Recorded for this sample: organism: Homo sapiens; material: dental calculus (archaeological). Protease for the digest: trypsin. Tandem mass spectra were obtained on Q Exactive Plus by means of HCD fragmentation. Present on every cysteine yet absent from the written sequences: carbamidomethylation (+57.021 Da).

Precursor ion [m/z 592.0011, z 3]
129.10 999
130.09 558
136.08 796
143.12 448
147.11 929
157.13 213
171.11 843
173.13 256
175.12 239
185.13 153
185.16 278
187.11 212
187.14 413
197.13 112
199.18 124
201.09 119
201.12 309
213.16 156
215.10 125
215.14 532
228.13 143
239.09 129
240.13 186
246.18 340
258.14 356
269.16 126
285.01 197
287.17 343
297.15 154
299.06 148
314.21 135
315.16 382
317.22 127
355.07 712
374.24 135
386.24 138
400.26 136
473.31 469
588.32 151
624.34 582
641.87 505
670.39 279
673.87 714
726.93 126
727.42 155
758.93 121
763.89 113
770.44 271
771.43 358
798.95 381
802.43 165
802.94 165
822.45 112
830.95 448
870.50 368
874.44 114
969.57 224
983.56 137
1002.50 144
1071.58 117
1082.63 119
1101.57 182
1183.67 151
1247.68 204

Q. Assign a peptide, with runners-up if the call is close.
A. {"IGSGLVTVM(ox)VRGDVGAVK": "99%"}

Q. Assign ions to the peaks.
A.
* 147.11 = y1
* 246.18 = y2
* 317.22 = y3
* 374.24 = y4
* 473.31 = y5
* 1247.68 = y12
* 624.34 = y12++
* 673.87 = y13++
* 758.93 = y15++
* 802.43 = y16++
* 830.95 = y17++
* 171.11 = b2
* 258.14 = b3
* 315.16 = b4
* 129.10 = y1-H2O
* 130.09 = y1-NH3
* 983.56 = y10-CH4SO
* 1082.63 = y11-CH4SO
* 1183.67 = y12-CH4SO
* 641.87 = y13-CH4SO++
* 726.93 = y15-CH4SO++
* 770.44 = y16-CH4SO++
* 798.95 = y17-CH4SO++
* 240.13 = b3-H2O
* 297.15 = b4-H2O
* 143.12 = a2
* 287.17 = a4
* 228.13 = int. VGA
* 314.21 = int. LVT

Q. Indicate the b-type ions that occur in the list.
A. b2, b3 and b4.

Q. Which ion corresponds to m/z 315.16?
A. The signal at m/z 315.16 corresponds to b4, namely the first 4 residues (IGSG), charge 1+.

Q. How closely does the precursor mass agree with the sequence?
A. That is an error of -0.2 ppm, since the calculated m/z is 592.0012.